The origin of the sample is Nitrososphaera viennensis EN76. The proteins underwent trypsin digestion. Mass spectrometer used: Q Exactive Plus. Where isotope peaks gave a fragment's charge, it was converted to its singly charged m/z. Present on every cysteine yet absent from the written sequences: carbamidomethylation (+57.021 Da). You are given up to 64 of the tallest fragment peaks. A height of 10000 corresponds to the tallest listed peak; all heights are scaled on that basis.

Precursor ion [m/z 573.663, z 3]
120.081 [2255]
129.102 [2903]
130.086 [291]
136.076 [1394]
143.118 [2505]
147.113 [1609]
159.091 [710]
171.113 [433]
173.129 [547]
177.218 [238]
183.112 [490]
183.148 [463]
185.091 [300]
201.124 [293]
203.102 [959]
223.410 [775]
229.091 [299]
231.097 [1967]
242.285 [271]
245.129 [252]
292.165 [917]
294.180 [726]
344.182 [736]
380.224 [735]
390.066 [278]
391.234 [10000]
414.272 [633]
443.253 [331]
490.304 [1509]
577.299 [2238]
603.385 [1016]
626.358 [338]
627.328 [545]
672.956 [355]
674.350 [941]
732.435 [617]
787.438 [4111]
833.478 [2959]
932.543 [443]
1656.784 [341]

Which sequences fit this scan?
#1 GIYKDPIVTEIVPFK [0.99]

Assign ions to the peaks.
147.11 -> y1, 294.18 -> y2, 391.23 -> y3, 490.30 -> y4, 603.39 -> y5, 732.44 -> y6, 833.48 -> y7, 932.54 -> y8, 171.11 -> b2, 577.30 -> b5, 674.35 -> b6, 787.44 -> b7, 129.10 -> y1-H2O, 130.09 -> y1-NH3, 143.12 -> a2, 173.13 -> int(VT-CO), 183.11 -> int(VT-H2O), 201.12 -> int(VT), 203.10 -> int(TE-CO), 231.10 -> int(TE), 245.13 -> int(PF), 292.17 -> int(YK), 344.18 -> int(TEI), 443.25 -> int(IVTE), 120.08 -> Imm-F, 136.08 -> Imm-Y